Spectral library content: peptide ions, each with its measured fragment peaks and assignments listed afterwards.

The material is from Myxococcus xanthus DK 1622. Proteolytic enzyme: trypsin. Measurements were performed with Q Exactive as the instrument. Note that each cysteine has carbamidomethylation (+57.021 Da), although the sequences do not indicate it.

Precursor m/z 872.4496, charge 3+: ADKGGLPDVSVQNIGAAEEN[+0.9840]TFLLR
200.140 11 int(VQ-CO)
201.124 11
213.087 17 int(PD)
221.128 75 int(TF-CO)
228.135 17 int(VQ)
243.109 13 int(QN)
249.123 24 int(TF)
276.166 15
312.156 12 int(PDV)
506.274 14
542.294 42 b6
548.358 12 y4
635.318 24
649.403 48 y5
754.377 12 b8
764.432 32 y6
836.413 14 b9-NH3
839.911 18
853.447 29 b9
893.470 44 y7
896.449 16
922.460 11 b10-H2O
931.963 14
982.497 30
991.480 12
1022.517 35 y8
1030.527 22
1039.539 15 b11
1048.016 17
1091.541 12
1093.557 44 y9
1120.042 37
1164.598 20 y10
1167.606 12 b12
1184.567 45
1221.610 100 y11
1281.644 15 b13
1329.699 13
1443.825 14
1448.742 12 y13
ID confidence: 0.99

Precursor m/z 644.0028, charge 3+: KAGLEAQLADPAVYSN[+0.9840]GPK
136.076 40 imm(Y)
141.103 32
147.113 19 y1
158.092 23
169.097 55
169.134 26
175.119 90
185.165 50
200.140 19 b2
213.160 48
228.134 41
262.151 100
268.165 22 int(PAV)
270.145 52
288.155 20
301.187 49 y3
311.137 33
316.162 46
341.218 22
416.214 29 y4
467.239 34 y9++
503.245 25 y5
530.251 30
568.349 19
626.290 29
664.305 32
666.309 63 y6
670.389 34 a7
698.381 53 b7
765.378 46 y7
811.471 21 b8
827.363 32
836.411 28 y8
928.418 32
933.470 38 y9
997.531 51 b10
999.452 25
1059.494 38
1060.517 19
1073.458 28
ID confidence: 0.99

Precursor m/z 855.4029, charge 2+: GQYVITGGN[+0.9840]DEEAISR
120.081 32
129.102 15
136.076 8 imm(Y)
169.097 14
175.119 14 y1
186.088 46 b2
187.107 15
235.144 12
262.151 9 y2
263.103 22
263.136 11
349.151 48 b3
378.129 100
414.246 18
420.223 8 a4
431.193 9 b4-NH3
448.219 18 b4
449.203 24
471.293 40
617.308 23
657.359 11
691.357 8
704.359 10 y6
763.320 12
819.386 10 y7
820.409 8
845.946 9
877.441 13
934.405 10 y8
978.485 9
991.440 10 y9
1009.515 9
1010.512 17
1048.453 38 y10
1065.516 17
1136.562 9
1149.502 61 y11
1207.585 14
1233.611 70
1262.587 41 y12
ID confidence: 0.98

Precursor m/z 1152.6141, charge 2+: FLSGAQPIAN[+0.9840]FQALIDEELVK
175.119 6
183.150 7 int(PI-CO)
185.093 5
200.102 7 int(AQ)
211.144 6 int(PI)
216.098 20 int(SGA)
226.119 23 int(QP)
227.374 6
233.125 5
233.165 17 a2
261.160 13 b2
339.203 14 int(QPI)
344.158 24 int(SGAQ)
348.191 5 b3
363.168 15
397.205 6 int(PIAN[+0.9840])
448.257 14 a5
458.240 5 b5-H2O
476.250 15 b5
488.306 5 y4
491.224 8
493.277 14
518.259 5
559.288 6
586.294 14 b6-H2O
604.308 12 b6
617.351 15 y5
732.379 17 y6
845.455 6 y7
958.548 7 y8
1029.575 18 y9
1157.644 6 y10
1232.684 5
1304.703 26 y11
1345.765 5
1419.738 35 y12
1486.273 5
1490.788 24 y13
1678.876 13
1700.914 100 y15
ID confidence: 0.99

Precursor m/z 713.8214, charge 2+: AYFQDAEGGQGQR
101.071 8 imm(Q)
120.081 70 imm(F)
129.102 10
136.076 34 imm(Y)
147.113 7
165.102 19
175.119 17 y1
185.165 10
207.113 49 a2
213.160 25
226.155 15
235.108 40 b2
240.135 11
244.095 6 int(QD)
244.166 100
259.107 6
276.134 28 int(FQ)
283.143 6
312.228 12
315.203 19
353.218 42
360.200 10 y3
371.229 16
381.250 11
382.177 7 b3
391.161 18 int(FQD)
399.258 8
402.235 29
452.286 25
470.297 14
501.303 18
514.229 7 y10-H2O++
545.279 9 y5
602.301 48 y6
731.342 26 y7
802.380 37 y8
917.407 59 y9
1028.441 12 y10-NH3
1045.467 24 y10
1192.537 18 y11
ID confidence: 0.99